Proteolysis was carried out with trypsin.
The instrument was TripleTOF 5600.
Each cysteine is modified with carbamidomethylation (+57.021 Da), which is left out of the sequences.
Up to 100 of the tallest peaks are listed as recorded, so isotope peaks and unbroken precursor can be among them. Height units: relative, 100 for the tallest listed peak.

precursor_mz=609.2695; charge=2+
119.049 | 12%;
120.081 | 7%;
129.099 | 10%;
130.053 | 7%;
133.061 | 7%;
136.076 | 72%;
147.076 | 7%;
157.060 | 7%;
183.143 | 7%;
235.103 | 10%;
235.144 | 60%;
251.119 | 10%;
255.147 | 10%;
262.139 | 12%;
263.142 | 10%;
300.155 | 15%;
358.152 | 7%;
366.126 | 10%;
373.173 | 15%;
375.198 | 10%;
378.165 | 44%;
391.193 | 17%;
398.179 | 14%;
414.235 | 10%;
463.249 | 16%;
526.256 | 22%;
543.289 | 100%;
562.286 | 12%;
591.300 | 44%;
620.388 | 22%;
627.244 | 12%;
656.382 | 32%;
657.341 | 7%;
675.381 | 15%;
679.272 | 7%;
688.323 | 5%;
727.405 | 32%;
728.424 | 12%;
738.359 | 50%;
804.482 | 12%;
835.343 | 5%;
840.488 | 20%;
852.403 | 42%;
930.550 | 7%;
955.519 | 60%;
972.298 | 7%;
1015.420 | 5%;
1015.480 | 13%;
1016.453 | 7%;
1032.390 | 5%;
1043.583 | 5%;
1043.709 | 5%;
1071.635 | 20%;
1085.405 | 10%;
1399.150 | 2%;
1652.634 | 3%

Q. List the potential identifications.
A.
1. SDYNFSIEDK (firm)

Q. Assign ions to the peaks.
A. imm F (120.081), imm Y (136.076), y2 (262.139), b3 (366.126), y3-H2O (373.173), y5 (591.300), b5 (627.244), y6 (738.359), y7 (852.403), y8 (1015.480)
Probably co-isolated: YVDIAIPANNK [z=2] - y3 (375.198), b3 (378.165), y5 (543.289), b5 (562.286), y7 (727.405), y8 (840.488), y9 (955.519)